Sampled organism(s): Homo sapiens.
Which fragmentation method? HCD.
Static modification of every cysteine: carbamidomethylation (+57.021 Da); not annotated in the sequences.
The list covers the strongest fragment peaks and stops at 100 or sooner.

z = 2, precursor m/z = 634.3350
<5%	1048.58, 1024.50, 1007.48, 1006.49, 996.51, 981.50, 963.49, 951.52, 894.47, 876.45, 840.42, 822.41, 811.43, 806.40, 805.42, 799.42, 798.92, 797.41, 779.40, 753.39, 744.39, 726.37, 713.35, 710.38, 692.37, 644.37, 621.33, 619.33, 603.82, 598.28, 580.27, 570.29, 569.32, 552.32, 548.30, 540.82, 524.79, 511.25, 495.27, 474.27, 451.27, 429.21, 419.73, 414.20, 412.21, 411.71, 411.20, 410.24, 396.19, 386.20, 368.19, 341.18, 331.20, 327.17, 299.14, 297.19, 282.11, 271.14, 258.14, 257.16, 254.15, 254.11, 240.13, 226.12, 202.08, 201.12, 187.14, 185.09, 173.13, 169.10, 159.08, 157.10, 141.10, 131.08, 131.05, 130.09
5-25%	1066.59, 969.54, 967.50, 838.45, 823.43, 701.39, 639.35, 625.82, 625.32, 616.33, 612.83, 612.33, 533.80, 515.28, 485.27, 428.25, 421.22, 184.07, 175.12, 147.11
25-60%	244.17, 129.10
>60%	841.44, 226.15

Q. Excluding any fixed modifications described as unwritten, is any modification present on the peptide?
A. Yes, the peptide bears carbamylation on the N-terminus.

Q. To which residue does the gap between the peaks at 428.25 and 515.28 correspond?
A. A difference of 87.03 is observed; it matches serine (S), residue mass 87.03.

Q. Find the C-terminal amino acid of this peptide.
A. K = lysine.

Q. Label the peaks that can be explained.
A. 147.11 -> y1 +K, 244.17 -> y2 +P, 331.20 -> y3 +S, 428.25 -> y4 +P, 515.28 -> y5 +S, 616.33 -> y6 +T, 744.39 -> y7 +Q, 841.44 -> y8 +P, 421.22 -> y8²⁺, 969.54 -> y9 +K, 485.27 -> y9²⁺, 1066.59 -> y10 +P, 533.80 -> y10²⁺, 569.32 -> y11²⁺ +A, 131.05 -> b1 +[+43.0058]-S, 202.08 -> b2 +A, 299.14 -> b3 +P, 753.39 -> b7, 840.42 -> b8 +S, 1024.50 -> b10 +PS, 129.10 -> y1-H2O, 130.09 -> y1-NH3, 226.15 -> y2-H2O, 410.24 -> y4-H2O, 726.37 -> y7-H2O, 823.43 -> y8-H2O, 951.52 -> y9-H2O, 1048.58 -> y10-H2O, 524.79 -> y10-H2O²⁺, 184.07 -> b2-H2O, 368.19 -> b7-H2O²⁺, 822.41 -> b8-H2O, 411.71 -> b8-H2O²⁺, 1006.49 -> b10-H2O, 1007.48 -> b10-NH3, 271.14 -> a3, 996.51 -> a10, 625.82 -> parent-NH3²⁺, 141.10 -> int AP-CO, 157.10 -> int SP-CO, 169.10 -> int AP, 185.09 -> int SP, 226.12 -> int PQ, 297.19 -> int APK, 327.17 -> int PQT, 414.20 -> int PQTS, 451.27 -> int PKPQ, 511.25 -> int PQTSP, 552.32 -> int PKPQT, 598.28 -> int PQTSPS, 639.35 -> int PKPQTS

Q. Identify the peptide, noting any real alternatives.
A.
1. [+43.0058]-SAPKPQTSPSPK - firm

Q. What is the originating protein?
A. Adenylyl cyclase-associated protein 1 (CAP1, Q01518), residues 301 to 312.

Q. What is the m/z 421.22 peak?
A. The ion observed at m/z 421.22 is y8²⁺. It represents the last 8 residues (PQTSPSPK), charge 2+.

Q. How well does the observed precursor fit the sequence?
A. The calculated m/z comes out at 634.3357, for an error of -1.1 ppm.

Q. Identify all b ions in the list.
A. b1, b2, b3, b7, b8 and b10.